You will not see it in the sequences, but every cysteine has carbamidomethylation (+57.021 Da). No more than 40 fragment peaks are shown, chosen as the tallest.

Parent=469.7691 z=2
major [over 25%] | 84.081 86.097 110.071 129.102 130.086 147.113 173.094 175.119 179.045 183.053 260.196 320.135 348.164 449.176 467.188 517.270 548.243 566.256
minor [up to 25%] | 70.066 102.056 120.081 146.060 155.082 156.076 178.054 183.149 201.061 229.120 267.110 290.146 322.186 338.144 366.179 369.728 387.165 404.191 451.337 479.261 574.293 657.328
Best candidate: EAHEVILK
Conf.: 99%
PTMs: none
Formula: C42H71N11O13
Source protein: Glutathione S-transferase theta-1 (Gstt1, Q64471)
Observed mass: 937.524 Da
Order not shown by the fragments: E1-A2
Assignments: 84.08 [Imm-K-NH3], 86.10 [Imm-L/I], 102.06 [a1], 110.07 [Imm-H], 129.10 [y1-H2O], 130.09 [y1-NH3], 147.11 [y1], 173.09 [a2], 229.12 [internal-EV], 260.20 [y2], 267.11 [internal-HE], 320.14 [b3-H2O], 338.14 [b3], 348.16 [internal-HEV-H2O], 366.18 [internal-HEV], 369.73 [y6^2], 449.18 [b4-H2O], 467.19 [b4], 479.26 [internal-HEVI], 548.24 [b5-H2O], 566.26 [b5]

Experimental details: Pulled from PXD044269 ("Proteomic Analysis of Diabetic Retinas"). Organism of origin: Mus musculus. Sample conditions: strain: C57BL/6J; material: retina; extract: global proteome (no glycan enrichment). Protein cleavage by trypsin. The peptide ions were fragmented by HCD; the mass spectrometer was LTQ Orbitrap Velos.